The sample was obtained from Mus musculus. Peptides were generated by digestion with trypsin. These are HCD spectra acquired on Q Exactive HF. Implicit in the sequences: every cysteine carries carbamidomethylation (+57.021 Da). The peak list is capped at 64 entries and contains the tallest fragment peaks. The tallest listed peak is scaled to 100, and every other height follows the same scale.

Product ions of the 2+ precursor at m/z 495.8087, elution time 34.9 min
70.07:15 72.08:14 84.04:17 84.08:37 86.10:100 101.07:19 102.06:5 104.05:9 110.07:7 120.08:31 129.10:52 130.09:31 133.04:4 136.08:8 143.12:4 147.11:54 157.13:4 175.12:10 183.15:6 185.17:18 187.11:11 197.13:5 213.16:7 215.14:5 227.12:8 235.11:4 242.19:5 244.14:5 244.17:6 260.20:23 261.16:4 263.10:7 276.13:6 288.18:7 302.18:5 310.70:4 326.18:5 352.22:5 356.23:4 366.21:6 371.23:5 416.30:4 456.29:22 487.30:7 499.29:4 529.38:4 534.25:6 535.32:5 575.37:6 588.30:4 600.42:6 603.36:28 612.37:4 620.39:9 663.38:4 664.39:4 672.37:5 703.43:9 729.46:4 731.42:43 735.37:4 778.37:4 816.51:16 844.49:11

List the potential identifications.
SRVIFQLK
Reliability: confident

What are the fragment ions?
imm(V)	72.08
imm(Q-NH3)	84.04
imm(K-NH3)	84.08
imm(L/I)	86.10
imm(Q)	101.07
imm(F)	120.08
y_1-H2O	129.10
y_1-NH3	130.09
y_1	147.11
VI-CO internal	185.17
VI internal	213.16
b_2-NH3	227.12
y_2-H2O	242.19
b_2	244.14
y_2	260.20
IF internal	261.16
FQ internal	276.13
b_5²⁺	302.18
b_6²⁺	366.21
y_3-NH3	371.23
b_4	456.29
parent-NH3²⁺	487.30
y_4	535.32
a_5	575.37
b_5	603.36
b_6	731.42

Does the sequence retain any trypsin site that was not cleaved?
1 missed, following R2.

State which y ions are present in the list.
y1, y2 and y4.

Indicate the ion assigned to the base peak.
Identity of m/z 86.10: imm(L/I) - the immonium ion of leucine or isoleucine.

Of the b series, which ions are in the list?
b2, b4, b5 and b6.